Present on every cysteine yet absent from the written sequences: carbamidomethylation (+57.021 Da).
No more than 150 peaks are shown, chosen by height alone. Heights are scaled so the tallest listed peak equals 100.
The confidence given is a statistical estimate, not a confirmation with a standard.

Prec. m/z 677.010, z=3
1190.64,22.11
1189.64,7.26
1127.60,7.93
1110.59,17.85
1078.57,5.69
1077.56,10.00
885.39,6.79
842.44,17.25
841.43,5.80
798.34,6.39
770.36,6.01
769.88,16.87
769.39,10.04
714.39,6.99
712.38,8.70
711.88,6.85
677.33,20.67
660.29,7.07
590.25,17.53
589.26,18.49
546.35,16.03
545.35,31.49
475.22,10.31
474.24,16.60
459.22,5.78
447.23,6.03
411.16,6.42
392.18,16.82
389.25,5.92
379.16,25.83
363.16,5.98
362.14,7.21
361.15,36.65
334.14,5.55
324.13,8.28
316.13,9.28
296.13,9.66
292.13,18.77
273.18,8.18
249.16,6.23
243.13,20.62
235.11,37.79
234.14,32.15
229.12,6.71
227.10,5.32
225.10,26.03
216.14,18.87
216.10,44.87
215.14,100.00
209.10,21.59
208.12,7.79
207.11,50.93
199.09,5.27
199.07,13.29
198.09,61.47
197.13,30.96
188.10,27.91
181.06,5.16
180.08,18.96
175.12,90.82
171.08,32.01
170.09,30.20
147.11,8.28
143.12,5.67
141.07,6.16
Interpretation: QSYLDAHSPEGLADTLRR
Conf.: probable
Molecular formula: C86H137N27O30; Calculated mass: 2028.0025 Da; Bond coverage: 7 of 17; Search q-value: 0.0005; Precursor neutral mass: 2028.008 Da; Residues the ladder does not order: Q1-S2, A6-S8, P9-D14, T15-R17
Identified fragments:
175.12 → y1
188.10 → a2
197.13 → internal TL-18
198.09 → b2-18
199.07 → b2-17
199.09 → b2-18 iso1
209.10 → internal AH
215.14 → internal TL
216.10 → b2
216.14 → internal TL iso1
225.10 → internal HS
227.10 → internal PE
229.12 → internal LD
273.18 → y4^2
324.13 → internal DAH
361.15 → b3-18
362.14 → b3-17
379.16 → b3
392.18 → internal YLD
411.16 → internal DAHS
474.24 → b4-18
475.22 → b4-17
545.35 → y4
546.35 → y4 iso1
589.26 → b5-18
590.25 → b5-17
660.29 → b6-18
711.88 → y13^2
712.38 → y13^2 iso1
714.39 → y6-17
769.39 → y14^2
769.88 → y14^2 iso1
798.34 → b7-17
885.39 → b8-17
1110.59 → y10-17
1127.60 → y10

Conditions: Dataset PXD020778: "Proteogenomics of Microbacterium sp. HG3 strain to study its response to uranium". The biological source of the sample is Microbacterium sp. Conditions of this sample: strain: HG3. The protein sample was treated with trypsin for digestion. Data were collected on Q Exactive HF.